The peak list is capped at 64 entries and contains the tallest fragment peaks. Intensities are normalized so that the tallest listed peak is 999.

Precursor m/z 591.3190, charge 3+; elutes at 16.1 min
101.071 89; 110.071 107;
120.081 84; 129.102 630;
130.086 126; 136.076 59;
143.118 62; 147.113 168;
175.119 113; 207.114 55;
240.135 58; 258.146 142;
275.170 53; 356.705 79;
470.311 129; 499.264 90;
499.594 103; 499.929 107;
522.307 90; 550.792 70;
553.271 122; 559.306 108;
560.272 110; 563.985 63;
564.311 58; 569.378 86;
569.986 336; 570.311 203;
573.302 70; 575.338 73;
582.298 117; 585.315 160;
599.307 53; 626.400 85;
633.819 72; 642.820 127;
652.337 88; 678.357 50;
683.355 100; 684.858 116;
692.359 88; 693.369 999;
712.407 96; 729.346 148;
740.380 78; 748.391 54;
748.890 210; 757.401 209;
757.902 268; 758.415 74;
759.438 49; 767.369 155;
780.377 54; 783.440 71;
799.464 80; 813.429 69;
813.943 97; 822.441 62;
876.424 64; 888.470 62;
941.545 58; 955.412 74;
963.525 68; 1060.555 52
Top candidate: RTVIVGM[+15.9949]DTAHSVLEK
Estimated probability: 0.99
Chemical formula: C75H130N22O25S; Calculated monoisotopic mass: 1770.9298 Da; Matched intensity: 44%; Cleavages seen: 12 of 15; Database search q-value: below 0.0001; Observed mass: 1770.935 Da
Ions assigned:
ion	m/z
y1	147.11
y5	575.34
y6	712.41
y6^2	356.71
y7	783.44
y14^2	757.90
b4	470.31
b5	569.38
b6	626.40
b8	888.47
b10	1060.56
b11^2	599.31
b12^2	642.82
b13^2	692.36
b14^2	748.89
b15^2	813.43
y1-18	129.10
y1-17	130.09
y2-18	258.15
b12-18^2	633.82
b13-18^2	683.36
b14-17^2	740.38
precursor-64^3	569.99
precursor-18^3	585.32
imm(H)	110.07

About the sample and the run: Species listed for the study: Nitratidesulfovibrio vulgaris str. Hildenborough and Methanococcus maripaludis S2. Sample conditions: treatment: monoculture; material: whole cells; medium: CCMA medium, anaerobic, 37 °C; time: stationary phase. Digestion enzyme: trypsin. The measurements used Orbitrap Exploris 480 as the mass spectrometer and HCD for fragmentation.